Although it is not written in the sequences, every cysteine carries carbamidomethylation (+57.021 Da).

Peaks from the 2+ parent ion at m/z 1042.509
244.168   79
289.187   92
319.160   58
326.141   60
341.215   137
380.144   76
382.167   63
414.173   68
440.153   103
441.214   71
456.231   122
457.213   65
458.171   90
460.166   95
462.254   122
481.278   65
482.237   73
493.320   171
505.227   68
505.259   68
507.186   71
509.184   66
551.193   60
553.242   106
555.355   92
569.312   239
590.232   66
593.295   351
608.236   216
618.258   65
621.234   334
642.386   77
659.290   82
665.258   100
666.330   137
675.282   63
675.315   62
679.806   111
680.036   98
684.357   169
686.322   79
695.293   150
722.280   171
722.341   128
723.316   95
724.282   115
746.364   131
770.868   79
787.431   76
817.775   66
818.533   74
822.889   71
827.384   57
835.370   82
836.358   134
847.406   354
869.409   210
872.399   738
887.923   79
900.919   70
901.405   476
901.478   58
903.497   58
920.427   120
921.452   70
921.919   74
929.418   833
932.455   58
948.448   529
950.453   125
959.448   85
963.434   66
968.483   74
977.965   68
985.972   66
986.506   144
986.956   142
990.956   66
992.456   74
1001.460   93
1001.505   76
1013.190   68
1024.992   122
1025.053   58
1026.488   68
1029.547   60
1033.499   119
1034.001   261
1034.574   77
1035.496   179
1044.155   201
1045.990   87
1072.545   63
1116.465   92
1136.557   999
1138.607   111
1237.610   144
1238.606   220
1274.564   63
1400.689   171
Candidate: LIGGPMDYTPGIFEMDISK
ID confidence: 99%
Modified residues: none; Formula: C94H146N20O29S2; Monoisotopic mass: 2083.0006 Da; Intensity explained: 44%; Order not shown by the fragments: P5-M6, P10-I12, D16-K19
Peaks accounted for:
- 462.254: y4+
- 593.295: y5+
- 722.341: y6+
- 869.409: y7+
- 1136.557: y10+
- 1237.610: y11+
- 1400.689: y12+
- 872.399: y15++
- 900.919: y16++
- 929.418: y17++
- 985.972: y18++
- 341.215: b4+
- 569.312: b6+
- 847.406: b8+
- 948.448: b9+
- 920.427: y17-H2O++
- 666.330: b7-H2O+
- 1033.499: parent-H2O++
- 1034.001: parent-NH3++
- 380.144: int(DYT)
- 608.236: int(PMDYT)
- 675.315: int(PGIFEM)

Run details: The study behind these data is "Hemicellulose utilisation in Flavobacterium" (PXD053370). Source organism: Flavobacterium sp. F52. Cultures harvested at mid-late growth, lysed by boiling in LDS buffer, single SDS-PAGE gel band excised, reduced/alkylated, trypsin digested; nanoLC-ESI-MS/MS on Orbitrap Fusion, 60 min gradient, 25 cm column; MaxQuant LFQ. The enzyme used for digestion was trypsin. The instrument was Orbitrap Fusion.